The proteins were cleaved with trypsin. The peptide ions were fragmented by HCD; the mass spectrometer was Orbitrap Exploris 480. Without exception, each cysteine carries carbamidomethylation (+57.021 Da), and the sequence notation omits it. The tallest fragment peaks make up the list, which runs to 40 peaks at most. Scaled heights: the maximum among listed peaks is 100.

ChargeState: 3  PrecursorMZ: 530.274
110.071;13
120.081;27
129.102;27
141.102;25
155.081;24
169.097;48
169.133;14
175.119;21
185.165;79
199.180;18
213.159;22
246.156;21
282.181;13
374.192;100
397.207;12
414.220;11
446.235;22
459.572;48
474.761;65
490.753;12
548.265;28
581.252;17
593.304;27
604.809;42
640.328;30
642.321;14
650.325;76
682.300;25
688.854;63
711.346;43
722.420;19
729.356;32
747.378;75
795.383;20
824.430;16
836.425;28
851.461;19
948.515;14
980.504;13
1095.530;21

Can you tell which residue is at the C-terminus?
R, that is, arginine.

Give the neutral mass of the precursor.
The calculation (m/z − 1.00728) × 3 returns 1587.800 Da.

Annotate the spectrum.
374.192: y7^2+, 650.325: y6, 747.378: y7, 711.346: b6-18, 729.356: b6, 120.081: Imm-F, 593.304: y5, 155.081: internal PG, 446.235: y4, 175.119: y1, 246.156: y2, 824.430: b7-18, 642.321: b5, 110.071: Imm-H

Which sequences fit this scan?
IYHDLSIPGFAEAR
Est. probability: 99%